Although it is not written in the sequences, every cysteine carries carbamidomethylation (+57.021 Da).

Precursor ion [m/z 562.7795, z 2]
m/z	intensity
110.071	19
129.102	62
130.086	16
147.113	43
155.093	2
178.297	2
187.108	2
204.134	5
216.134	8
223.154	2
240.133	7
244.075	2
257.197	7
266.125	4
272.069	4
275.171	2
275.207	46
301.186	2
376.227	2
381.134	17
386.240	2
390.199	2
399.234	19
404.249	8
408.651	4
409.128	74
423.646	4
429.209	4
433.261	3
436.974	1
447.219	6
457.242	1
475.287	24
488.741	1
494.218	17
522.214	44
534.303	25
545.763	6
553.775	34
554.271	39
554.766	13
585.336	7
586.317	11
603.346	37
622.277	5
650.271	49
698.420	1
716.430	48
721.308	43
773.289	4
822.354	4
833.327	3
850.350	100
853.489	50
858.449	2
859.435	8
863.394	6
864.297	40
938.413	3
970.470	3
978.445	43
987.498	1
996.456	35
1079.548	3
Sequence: CQ(-nh3)HLQAEKK
Probability: 0.90
PTMs: ammonia loss on Q2; Explained intensity: 79%; Bonds covered: 7 of 8; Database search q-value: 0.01; Observed mass: 1123.544 Da; Order not shown by the fragments: C1-Q2
Ions assigned: 110.071 [immonium H], 129.102 [y1-H2O], 130.086 [y1-NH3], 147.113 [y1], 244.075 [a2], 257.197 [y2-H2O], 272.069 [b2], 275.207 [y2], 381.134 [a3], 386.240 [y3-H2O], 404.249 [y3], 409.128 [b3], 457.242 [internal QAEK], 475.287 [y4], 494.218 [a4], 522.214 [b4], 553.775 [precursor-H2O++], 554.271 [precursor-NH3++], 585.336 [y5-H2O], 586.317 [y5-NH3], 603.346 [y5], 622.277 [a5], 650.271 [b5], 698.420 [y6-H2O], 716.430 [y6], 721.308 [b6], 822.354 [a7], 833.327 [b7-NH3], 850.350 [b7], 853.489 [y7], 978.445 [b8]

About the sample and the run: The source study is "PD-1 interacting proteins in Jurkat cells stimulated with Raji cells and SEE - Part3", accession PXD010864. The sample under study is from Homo sapiens. Recorded for this sample: strain: Jurkat T cells with Raji B cells; material: cell lysate; extract: Strep-Tactin affinity purification of PD-1 complexes. enzyme=trypsin. The instrument was Orbitrap Fusion Lumos. Fragment m/z values are singly charged equivalents where a charge could be assigned, and as recorded otherwise.